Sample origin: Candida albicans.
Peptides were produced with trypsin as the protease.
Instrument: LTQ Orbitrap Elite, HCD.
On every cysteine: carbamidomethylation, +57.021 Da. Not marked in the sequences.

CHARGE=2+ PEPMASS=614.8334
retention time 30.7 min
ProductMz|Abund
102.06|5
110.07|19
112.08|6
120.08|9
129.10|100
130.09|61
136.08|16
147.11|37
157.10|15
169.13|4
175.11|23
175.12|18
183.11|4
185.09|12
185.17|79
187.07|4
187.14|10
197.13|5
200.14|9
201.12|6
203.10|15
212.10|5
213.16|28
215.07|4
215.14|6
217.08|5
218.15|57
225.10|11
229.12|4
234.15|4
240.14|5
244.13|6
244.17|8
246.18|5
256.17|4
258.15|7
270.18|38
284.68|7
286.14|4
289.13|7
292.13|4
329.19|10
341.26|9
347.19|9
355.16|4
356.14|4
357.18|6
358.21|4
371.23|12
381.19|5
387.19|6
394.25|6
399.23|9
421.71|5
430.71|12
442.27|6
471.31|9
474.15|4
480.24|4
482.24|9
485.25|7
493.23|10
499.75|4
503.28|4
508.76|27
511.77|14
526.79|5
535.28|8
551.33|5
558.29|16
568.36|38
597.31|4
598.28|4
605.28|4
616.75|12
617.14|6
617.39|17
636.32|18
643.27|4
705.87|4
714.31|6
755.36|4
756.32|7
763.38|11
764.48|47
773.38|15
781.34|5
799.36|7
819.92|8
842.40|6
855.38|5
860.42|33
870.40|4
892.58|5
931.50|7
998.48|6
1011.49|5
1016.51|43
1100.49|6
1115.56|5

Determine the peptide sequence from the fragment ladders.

Precursor m/z 614.8334 at 2+ works out to 1227.652 Da neutral mass.

y-ion ladder, read starting at the C-terminus, from H2O plus a proton (19.018):
y1 147.11: +128.09 = K
y2 218.15: +71.04 = A
y3 347.19: +129.04 = E
y5 535.28: +188.09 = maybe S + T; order not shown
y6 636.32: +101.04 = T
y7 773.38: +137.06 = H
y8 860.42: +87.04 = S
y? 1016.51: +156.09 = maybe R, or G + V; order not shown
The gap from the last y ion to the whole peptide (MH+) is 212.15, which corresponds to maybe L/I + V; order not shown

b ions read from the N-terminal end; the starting point is a proton (1.007):
b2 213.16: +212.15 = maybe L/I + V; order not shown
b3 270.18: +57.02 = G

From b 270.18, y 860.42 and the neutral mass: 99.07 = V

These singly charged ions give only part of the sequence: [212.15 Da]GVSHT[188.09 Da]EAK.

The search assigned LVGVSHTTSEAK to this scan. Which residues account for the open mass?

212.15 = LV (calculated 212.152)
188.09 = TS (calculated 188.080)
Its calculated mass is 1227.646 Da, and the precursor gives 1227.652.

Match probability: 0.99
Identified fragments: 129.10 -> y1-H2O, 185.17 -> a2, 130.09 -> y1-NH3, 218.15 -> y2, 1016.51 -> y10, 270.18 -> b3, 147.11 -> y1, 860.42 -> y8, 213.16 -> b2, 508.76 -> y10++, 175.11 -> int. TT-CO, 110.07 -> H immonium, 636.32 -> y6, 558.29 -> y11++, 203.10 -> int. TT, 773.38 -> y7, 157.10 -> int. VG, 185.09 -> int. TT-H2O, 430.71 -> y8++, 225.10 -> int. SH, 329.19 -> y3-H2O, 200.14 -> y2-H2O, 347.19 -> y3, 535.28 -> y5, 842.40 -> y8-H2O, 201.12 -> y2-NH3, 244.13 -> int. GVS, 102.06 -> E immonium, 217.08 -> int. SE, 421.71 -> y8-H2O++, 499.75 -> y10-H2O++, 480.24 -> y9++, 256.17 -> int. VGV